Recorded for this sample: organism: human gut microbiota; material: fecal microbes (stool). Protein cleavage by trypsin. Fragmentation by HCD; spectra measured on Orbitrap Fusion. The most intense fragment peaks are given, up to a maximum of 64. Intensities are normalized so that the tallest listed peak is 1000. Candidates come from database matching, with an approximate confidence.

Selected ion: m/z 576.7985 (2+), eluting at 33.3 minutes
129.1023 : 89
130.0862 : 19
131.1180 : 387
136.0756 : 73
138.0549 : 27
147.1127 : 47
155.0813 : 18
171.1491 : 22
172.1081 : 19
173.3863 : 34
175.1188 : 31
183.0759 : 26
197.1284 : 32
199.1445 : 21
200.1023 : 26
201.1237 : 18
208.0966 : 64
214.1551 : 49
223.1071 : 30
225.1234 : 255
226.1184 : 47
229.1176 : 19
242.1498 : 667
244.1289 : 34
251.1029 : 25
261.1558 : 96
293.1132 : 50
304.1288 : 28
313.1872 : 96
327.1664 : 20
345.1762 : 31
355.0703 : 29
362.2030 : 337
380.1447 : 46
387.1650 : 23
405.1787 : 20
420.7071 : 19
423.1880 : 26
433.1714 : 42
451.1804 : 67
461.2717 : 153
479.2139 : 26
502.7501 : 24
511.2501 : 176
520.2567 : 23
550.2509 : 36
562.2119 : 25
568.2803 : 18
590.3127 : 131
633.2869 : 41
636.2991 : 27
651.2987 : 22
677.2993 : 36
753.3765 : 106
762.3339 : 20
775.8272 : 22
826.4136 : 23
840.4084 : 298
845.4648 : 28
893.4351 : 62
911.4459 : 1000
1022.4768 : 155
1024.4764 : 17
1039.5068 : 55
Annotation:
| m/z | ion |
|---|---|
| 147.1127 | y1+ |
| 261.1558 | y2+ |
| 362.2030 | y3+ |
| 461.2717 | y4+ |
| 590.3127 | y5+ |
| 753.3765 | y6+ |
| 840.4084 | y7+ |
| 420.7071 | y7++ |
| 911.4459 | y8+ |
| 1039.5068 | y9+ |
| 520.2567 | y9++ |
| 242.1498 | b2+ |
| 313.1872 | b3+ |
| 129.1023 | y1-H2O+ |
| 130.0862 | y1-NH3+ |
| 244.1289 | y2-NH3+ |
| 345.1762 | y3-NH3+ |
| 893.4351 | y8-H2O+ |
| 1022.4768 | y9-NH3+ |
| 511.2501 | y9-H2O++ |
| 225.1234 | b2-NH3+ |
| 214.1551 | a2+ |
| 568.2803 | p-NH3++ |
| 172.1081 | QA-CO internal |
| 200.1023 | QA internal |
| 201.1237 | VT internal |
| 223.1071 | SY-CO internal |
| 229.1176 | EV internal |
| 251.1029 | SY internal |
| 293.1132 | YE internal |
| 380.1447 | SYE internal |
| 451.1804 | ASYE internal |
| 479.2139 | SYEV internal |
| 136.0756 | immonium Y |
Peptide candidates: {"LQASYEVTNK": "99%"}
Modified residues: none
Chemical formula: C50H81N13O18
Theoretical neutral mass: 1151.5823 Da
Precursor error: +0.2 ppm
Share of listed intensity explained: 78%
Residues whose order the peaks leave open: none